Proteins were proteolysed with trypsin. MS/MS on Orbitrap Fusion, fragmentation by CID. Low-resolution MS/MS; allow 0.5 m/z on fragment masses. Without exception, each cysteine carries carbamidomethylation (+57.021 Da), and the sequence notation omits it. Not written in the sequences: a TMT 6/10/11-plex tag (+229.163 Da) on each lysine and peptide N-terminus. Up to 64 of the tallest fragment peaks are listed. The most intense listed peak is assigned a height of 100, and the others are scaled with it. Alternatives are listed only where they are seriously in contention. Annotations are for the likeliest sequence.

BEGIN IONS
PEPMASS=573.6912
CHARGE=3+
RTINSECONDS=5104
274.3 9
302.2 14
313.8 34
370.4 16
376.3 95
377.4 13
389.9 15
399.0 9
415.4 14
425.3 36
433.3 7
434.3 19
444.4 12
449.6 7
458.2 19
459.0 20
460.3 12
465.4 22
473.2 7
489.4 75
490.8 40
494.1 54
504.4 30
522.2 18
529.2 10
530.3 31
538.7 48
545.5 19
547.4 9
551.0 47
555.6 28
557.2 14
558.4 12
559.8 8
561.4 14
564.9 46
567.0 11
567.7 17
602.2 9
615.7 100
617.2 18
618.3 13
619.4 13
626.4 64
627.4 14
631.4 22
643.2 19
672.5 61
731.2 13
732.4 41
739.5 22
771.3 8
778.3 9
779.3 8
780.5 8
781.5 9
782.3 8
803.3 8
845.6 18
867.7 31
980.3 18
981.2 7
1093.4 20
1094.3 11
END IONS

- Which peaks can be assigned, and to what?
  615.7 b10 2+, 376.3 y1, 489.4 y2, 626.4 y3, 672.5 b11 2+, 490.8 b8 2+, 425.3 b7-H2O 2+, 313.8 y3 2+, 631.4 y10 2+, 739.5 y4, 434.3 b7 2+, 458.2 b2, 567.7 precursor-H2O 3+, 370.4 y4 2+, 389.9 b6-H2O 2+, 627.4 y3 isotope, 377.4 y1 isotope, 547.4 b9 2+, 399.0 b6 2+

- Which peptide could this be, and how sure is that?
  {"EVPPGSAIIHIK": "almost certain, 99%"}

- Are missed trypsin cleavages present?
  No, none.